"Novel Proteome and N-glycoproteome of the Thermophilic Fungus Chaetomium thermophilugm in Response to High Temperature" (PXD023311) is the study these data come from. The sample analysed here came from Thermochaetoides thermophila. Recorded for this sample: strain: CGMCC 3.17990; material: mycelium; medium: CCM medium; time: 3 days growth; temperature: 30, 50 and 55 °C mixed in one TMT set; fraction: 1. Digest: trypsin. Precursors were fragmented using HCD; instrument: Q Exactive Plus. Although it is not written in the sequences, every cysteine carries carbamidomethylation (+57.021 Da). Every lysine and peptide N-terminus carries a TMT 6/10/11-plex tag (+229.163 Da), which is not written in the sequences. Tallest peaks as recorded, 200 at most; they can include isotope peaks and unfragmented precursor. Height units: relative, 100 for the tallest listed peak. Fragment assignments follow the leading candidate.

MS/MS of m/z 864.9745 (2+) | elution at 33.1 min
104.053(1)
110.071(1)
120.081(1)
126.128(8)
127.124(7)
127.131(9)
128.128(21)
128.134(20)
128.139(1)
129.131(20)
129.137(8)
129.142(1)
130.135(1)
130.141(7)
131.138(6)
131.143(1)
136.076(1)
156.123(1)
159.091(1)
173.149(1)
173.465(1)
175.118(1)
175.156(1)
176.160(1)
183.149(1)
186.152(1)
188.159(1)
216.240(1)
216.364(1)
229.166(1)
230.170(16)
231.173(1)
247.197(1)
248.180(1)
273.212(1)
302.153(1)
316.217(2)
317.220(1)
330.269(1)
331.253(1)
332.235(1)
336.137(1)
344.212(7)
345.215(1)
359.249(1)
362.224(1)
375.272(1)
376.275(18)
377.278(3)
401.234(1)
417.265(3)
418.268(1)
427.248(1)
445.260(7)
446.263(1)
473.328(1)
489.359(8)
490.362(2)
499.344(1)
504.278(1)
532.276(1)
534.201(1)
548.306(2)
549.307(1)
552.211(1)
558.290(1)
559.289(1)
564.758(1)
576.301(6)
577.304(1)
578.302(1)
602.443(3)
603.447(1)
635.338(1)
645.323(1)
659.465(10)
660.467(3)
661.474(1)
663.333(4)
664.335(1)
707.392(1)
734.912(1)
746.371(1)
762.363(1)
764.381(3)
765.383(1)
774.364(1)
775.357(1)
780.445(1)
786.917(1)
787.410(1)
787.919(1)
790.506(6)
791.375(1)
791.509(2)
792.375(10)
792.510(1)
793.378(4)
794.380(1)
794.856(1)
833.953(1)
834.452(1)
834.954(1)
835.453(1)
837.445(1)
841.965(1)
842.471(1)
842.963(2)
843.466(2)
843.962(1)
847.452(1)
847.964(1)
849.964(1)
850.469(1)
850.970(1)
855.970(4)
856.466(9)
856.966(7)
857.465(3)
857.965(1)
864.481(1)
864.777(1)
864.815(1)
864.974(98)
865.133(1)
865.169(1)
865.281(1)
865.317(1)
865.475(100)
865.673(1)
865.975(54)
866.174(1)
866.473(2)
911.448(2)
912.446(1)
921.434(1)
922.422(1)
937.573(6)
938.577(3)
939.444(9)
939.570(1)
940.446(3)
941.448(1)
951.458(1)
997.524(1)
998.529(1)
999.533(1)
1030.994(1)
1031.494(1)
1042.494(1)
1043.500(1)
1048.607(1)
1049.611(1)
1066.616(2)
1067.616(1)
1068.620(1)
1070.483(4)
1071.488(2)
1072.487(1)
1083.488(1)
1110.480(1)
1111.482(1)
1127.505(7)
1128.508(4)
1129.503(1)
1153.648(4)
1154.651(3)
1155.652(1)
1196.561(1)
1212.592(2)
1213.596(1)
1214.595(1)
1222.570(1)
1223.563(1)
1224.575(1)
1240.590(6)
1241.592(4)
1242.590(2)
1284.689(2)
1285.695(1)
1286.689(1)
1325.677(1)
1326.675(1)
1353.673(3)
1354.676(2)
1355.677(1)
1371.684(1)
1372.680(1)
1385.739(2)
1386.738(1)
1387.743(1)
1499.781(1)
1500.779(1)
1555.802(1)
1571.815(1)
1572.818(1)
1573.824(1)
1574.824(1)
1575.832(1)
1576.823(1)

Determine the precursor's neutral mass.
1727.934 Da, i.e. (m/z − 1.00728) × 2.

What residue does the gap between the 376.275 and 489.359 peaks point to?
Subtraction gives 113.084, which matches the residue mass of leucine or isoleucine (L/I) (113.084).

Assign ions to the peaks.
104.053 imm. M, 120.081 imm. F, 126.128 tag reporter, 127.124 tag reporter, 127.131 tag reporter, 128.128 tag reporter, 128.134 tag reporter, 128.139 tag reporter, 129.131 tag reporter, 129.137 tag reporter, 129.142 tag reporter, 130.135 tag reporter, 130.141 tag reporter, 131.138 tag reporter, 131.143 tag reporter, 230.170 cleaved tag, 231.173 cleaved tag 13C, 302.153 MGL internal, 316.217 a1, 317.220 a1 13C, 336.137 FMG internal, 344.212 b1, 345.215 b1 13C, 359.249 y1-NH3, 376.275 y1, 377.278 y1 13C, 417.265 a2, 418.268 a2 13C, 427.248 b2-H2O, 445.260 b2, 446.263 b2 13C, 489.359 y2, 490.362 y2 13C, 548.306 a3, 549.307 a3 13C, 558.290 b3-H2O, 559.289 b3-H2O 13C, 576.301 b3, 577.304 b3 13C, 578.302 b3 13C2, 602.443 y3, 603.447 y3 13C, 635.338 a4, 645.323 b4-H2O, 659.465 y4, 660.467 y4 13C, 661.474 y4 13C2, 663.333 b4, 664.335 b4 13C, 764.381 a5, 765.383 a5 13C, 774.364 b5-H2O, 790.506 y5, 791.509 y5 13C, 792.375 b5, 792.510 y5 13C2, 793.378 b5 13C, 794.380 b5 13C2, 855.970 prec-H2O++, 856.466 prec-NH3++, 856.966 prec-NH3++ 13C, 857.465 prec-NH3++ 13C2, 857.965 prec-NH3++ 13C3, 864.974 prec++, 911.448 a6, 912.446 a6 13C, 921.434 b6-H2O, 922.422 b6-NH3, 937.573 y6, 938.577 y6 13C, 939.444 b6, 940.446 b6 13C, 941.448 b6 13C2, 1042.494 a7, 1043.500 a7 13C, 1048.607 y7-H2O, 1049.611 y7-H2O 13C, 1066.616 y7, 1067.616 y7 13C, 1068.620 y7 13C2, 1070.483 b7, 1071.488 b7 13C, 1072.487 b7 13C2, 1110.480 b8-NH3, 1111.482 b8-NH3 13C, 1127.505 b8, 1128.508 b8 13C, 1129.503 b8 13C2, 1153.648 y8, 1154.651 y8 13C, 1155.652 y8 13C2, 1212.592 a9, 1213.596 a9 13C, 1214.595 a9 13C2, 1222.570 b9-H2O, 1223.563 b9-NH3, 1224.575 b9-NH3 13C, 1240.590 b9, 1241.592 b9 13C, 1242.590 b9 13C2, 1284.689 y9, 1285.695 y9 13C, 1286.689 y9 13C2, 1325.677 a10, 1326.675 a10 13C, 1353.673 b10, 1354.676 b10 13C, 1355.677 b10 13C2, 1385.739 y10, 1386.738 y10 13C, 1387.743 y10 13C2

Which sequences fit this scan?
NTMSEFMGLIK
Assignment confidence: 99%